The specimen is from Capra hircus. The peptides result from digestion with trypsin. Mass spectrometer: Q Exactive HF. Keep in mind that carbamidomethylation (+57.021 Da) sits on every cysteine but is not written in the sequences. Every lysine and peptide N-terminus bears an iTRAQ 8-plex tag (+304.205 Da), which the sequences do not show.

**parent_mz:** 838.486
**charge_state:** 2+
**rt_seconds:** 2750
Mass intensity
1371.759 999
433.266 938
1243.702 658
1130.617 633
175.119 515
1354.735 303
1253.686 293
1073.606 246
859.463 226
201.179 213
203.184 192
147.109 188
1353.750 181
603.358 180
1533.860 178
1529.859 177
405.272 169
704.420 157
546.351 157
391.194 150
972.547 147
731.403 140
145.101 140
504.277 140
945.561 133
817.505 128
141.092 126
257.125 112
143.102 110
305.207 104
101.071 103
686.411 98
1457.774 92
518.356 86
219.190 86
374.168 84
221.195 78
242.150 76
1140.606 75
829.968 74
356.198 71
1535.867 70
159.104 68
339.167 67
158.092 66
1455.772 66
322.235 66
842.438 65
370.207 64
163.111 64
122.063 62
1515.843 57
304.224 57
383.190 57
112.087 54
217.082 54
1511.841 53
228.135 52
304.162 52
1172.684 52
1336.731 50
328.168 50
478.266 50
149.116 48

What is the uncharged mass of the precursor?
The m/z less the proton mass (1.00728), all multiplied by 2, is 1674.957 Da.

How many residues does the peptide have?
Residues: 12.

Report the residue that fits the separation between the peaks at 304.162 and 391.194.
Between the peaks lies a gap of 87.032, matching serine (S), for which the residue mass is 87.032.

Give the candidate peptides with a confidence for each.
QLGTIQQVISER (confidence 0.99)

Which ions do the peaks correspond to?
y1 175.119; y2 304.162; y3 391.194; y4 504.277; y6 731.403; y7 859.463; y8 972.547; y10 1130.617; y11 1243.702; b1 433.266; b2 546.351; b4 704.420; b5 817.505; b6 945.561; b8 1172.684; y1-NH3 158.092; y3-NH3 374.168; y7-NH3 842.438; y8-NH3++ 478.266; b4-H2O 686.411; a1 405.272; a2 518.356; precursor-NH3++ 829.968; internal-SE 217.082; internal-QV 228.135; internal-IQ 242.150; internal-QQ 257.125; internal-IQQ 370.207; imm Q 101.071; imm R-NH3 112.087

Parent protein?
Collagen alpha-3(VI) chain (A0A8C2RV80), residues 1189 to 1200 (not unique: other genes encoding it, 9).

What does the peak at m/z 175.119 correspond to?
It is y1 at m/z 175.119: the last residue (R), charge 1+.